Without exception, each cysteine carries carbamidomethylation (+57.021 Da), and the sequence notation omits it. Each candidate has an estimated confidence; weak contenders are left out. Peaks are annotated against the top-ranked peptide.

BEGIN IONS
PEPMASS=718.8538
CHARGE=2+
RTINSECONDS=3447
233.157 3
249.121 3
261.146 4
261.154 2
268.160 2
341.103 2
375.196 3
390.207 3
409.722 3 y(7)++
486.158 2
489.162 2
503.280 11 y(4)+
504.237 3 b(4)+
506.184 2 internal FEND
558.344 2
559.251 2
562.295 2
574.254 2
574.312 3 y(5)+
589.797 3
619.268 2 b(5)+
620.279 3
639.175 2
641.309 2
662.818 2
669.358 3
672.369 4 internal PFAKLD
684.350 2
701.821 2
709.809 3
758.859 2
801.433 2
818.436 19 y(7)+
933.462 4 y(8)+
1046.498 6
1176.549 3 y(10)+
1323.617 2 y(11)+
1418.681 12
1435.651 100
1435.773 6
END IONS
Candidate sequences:
1. IFENDPFAKLDQ - 99%
Modifications: none
Molecular formula: C66H97N15O21
Monoisotopic mass: 1435.6983 Da
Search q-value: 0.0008
Peptide ends: one end was not made by the enzyme

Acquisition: The protease here was trypsin.